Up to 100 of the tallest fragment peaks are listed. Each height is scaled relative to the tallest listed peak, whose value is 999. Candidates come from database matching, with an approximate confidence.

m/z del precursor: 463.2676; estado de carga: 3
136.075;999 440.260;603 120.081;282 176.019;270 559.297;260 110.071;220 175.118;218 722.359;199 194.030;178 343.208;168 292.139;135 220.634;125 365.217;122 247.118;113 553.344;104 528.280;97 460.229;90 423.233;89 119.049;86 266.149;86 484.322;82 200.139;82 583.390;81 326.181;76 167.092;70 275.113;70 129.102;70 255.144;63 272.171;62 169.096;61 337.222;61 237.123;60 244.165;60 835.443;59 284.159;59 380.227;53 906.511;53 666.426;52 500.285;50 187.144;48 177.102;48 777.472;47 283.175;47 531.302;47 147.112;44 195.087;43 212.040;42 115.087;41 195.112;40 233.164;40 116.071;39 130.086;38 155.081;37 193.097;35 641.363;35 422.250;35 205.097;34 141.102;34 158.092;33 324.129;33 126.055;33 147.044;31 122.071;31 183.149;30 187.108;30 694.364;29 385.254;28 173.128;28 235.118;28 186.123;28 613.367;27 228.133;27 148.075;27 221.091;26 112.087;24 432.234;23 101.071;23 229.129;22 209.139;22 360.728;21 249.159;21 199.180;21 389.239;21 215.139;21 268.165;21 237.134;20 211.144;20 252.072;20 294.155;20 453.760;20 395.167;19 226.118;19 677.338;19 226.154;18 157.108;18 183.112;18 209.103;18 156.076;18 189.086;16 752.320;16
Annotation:
| m/z | ion |
|---|---|
| 175.118 | y(1) |
| 343.208 | y(3) |
| 440.260 | y(4) |
| 220.634 | y(4)++ |
| 553.344 | y(5) |
| 666.426 | y(6) |
| 292.139 | b(2) |
| 460.229 | b(4) |
| 559.297 | b(5) |
| 722.359 | b(6) |
| 835.443 | b(7) |
| 157.108 | y(1)-H2O |
| 158.092 | y(1)-NH3 |
| 229.129 | y(2)-NH3 |
| 326.181 | y(3)-NH3 |
| 422.250 | y(4)-H2O |
| 423.233 | y(4)-NH3 |
| 167.092 | a(1) |
| 432.234 | a(4) |
| 531.302 | a(5) |
| 694.364 | a(6) |
| 141.102 | PA-CO internal |
| 169.096 | PA internal |
| 183.149 | LP-CO internal |
| 195.112 | PP internal |
| 211.144 | LP internal |
| 266.149 | PPA internal |
| 268.165 | PAV internal |
| 365.217 | PPAV internal |
| 528.280 | PPAVY internal |
| 641.363 | PPAVYL internal |
| 110.071 | immonium H |
| 112.087 | immonium R-NH3 |
| 136.075 | immonium Y |
Best match: H[+57.0215]PPAVYLLPPAR (prob. 0.65); [+57.0215]-HPPAVYLLPPAR (prob. 0.25)
The site of the modification is ambiguous.

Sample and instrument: Species of origin: Rattus norvegicus. Experimental condition: method: nanoLC-MS/MS, data-dependent acquisition, label-free. Proteolysis was carried out with trypsin.